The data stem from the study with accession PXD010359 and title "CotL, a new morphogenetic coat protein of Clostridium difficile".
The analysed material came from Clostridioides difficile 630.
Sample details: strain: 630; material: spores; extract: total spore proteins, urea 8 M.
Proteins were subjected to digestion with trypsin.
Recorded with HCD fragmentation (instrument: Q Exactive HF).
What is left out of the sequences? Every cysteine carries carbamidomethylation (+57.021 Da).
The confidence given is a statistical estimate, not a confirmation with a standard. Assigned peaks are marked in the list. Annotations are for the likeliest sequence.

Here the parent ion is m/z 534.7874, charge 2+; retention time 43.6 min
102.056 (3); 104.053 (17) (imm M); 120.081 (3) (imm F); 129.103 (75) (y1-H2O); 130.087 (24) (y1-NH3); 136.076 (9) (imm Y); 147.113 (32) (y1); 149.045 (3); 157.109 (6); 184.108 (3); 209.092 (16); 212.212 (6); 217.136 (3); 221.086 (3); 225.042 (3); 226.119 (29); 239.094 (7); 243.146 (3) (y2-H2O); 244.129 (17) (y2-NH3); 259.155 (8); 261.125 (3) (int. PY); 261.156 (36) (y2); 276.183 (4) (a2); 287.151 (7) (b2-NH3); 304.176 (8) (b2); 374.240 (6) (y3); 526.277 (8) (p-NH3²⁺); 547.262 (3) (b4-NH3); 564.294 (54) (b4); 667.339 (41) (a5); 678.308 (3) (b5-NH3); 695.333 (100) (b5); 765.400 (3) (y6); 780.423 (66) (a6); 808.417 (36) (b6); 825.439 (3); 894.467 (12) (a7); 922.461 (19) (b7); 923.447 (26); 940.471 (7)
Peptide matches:
- RFPYMINK - very high, 99%
Chemical formula: C50H77N13O11S | Calculated monoisotopic mass: 1067.5586 Da | Error: +1.5 ppm | Protein match: Putative pyruvate, phosphate dikinase regulatory protein (CD630_24110, Q181Z6) | Position in protein: 40-47 | Species: Clostridioides difficile | Precursor neutral mass: 1067.560 Da